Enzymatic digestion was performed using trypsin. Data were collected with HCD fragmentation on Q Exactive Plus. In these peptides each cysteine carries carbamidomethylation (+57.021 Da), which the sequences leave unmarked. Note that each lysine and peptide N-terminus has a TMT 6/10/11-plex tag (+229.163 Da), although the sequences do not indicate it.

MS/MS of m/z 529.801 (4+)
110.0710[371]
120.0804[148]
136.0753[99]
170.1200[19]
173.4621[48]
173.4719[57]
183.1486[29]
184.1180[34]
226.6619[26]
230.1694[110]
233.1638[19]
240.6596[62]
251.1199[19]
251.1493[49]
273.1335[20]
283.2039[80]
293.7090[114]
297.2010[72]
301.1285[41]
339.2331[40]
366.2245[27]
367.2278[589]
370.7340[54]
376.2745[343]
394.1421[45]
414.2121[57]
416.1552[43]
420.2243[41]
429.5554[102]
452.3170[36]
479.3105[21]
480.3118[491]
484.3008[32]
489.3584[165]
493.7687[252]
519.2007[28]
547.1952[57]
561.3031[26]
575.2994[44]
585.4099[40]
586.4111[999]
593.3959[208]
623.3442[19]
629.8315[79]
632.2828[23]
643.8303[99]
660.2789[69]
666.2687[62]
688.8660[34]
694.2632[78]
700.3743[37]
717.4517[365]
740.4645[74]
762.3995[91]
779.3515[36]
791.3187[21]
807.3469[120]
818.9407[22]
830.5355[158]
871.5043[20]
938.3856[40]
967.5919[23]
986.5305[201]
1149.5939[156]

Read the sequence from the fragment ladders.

Given a precursor m/z of 529.801 and a charge of 4+, the neutral mass equals 2115.175 Da.

From the C-terminus, the y series, with water plus one proton (19.018) as its origin:
y1 376.2745: +357.2567 = K(+229.16)
y2 489.3584: +113.0839 = L/I
y3 586.4111: +97.0527 = P
y4 717.4517: +131.0406 = M
y5 830.5355: +113.0838 = L/I
y6 967.5919: +137.0564 = H
From the last y ion up to MH+: 1148.59 = a gap, left open

b-ion ladder, read starting at the N-terminus, from a single proton (1.007):
b1 367.2278: +366.2205 = H with the terminal +229.16
b2 480.3118: +113.0840 = L/I
b3 593.3959: +113.0841 = L/I
b4 740.4645: +147.0686 = F
b5 871.5043: +131.0398 = M
b6 986.5305: +115.0262 = D
b7 1149.5939: +163.0634 = Y

For the matched peptide, HILFMDYHLMPLK, the calculated mass is 2115.178 Da. Note that the steps do not separate L from I.

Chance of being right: 99%
Peak identities: 586.4111 -> y3 | 367.2278 -> b1 | 480.3118 -> b2 | 110.0710 -> Imm-H | 717.4517 -> y4 | 376.2745 -> y1 | 493.7687 -> b6²⁺ | 593.3959 -> b3 | 986.5305 -> b6 | 489.3584 -> y2 | 830.5355 -> y5 | 1149.5939 -> b7 | 120.0804 -> Imm-F | 293.7090 -> y3²⁺ | 230.1694 -> whole tag | 429.5554 -> b8³⁺ | 643.8303 -> b8²⁺ | 136.0753 -> Imm-Y | 762.3995 -> y10²⁺ | 740.4645 -> b4 | 297.2010 -> b3²⁺ | 240.6596 -> b2²⁺ | 547.1952 -> internal MDYH | 414.2121 -> internal YHL | 370.7340 -> b4²⁺ | 251.1493 -> internal HL | 394.1421 -> internal FMD | 575.2994 -> b7²⁺ | 416.1552 -> internal DYH | 301.1285 -> internal YH | 339.2331 -> a1 | 700.3743 -> b9²⁺ | 452.3170 -> a2 | 688.8660 -> y9²⁺ | 184.1180 -> b1²⁺ | 484.3008 -> y6²⁺ | 967.5919 -> y6 | 818.9407 -> y11²⁺ | 273.1335 -> internal YH-CO | 871.5043 -> b5 | 623.3442 -> y8²⁺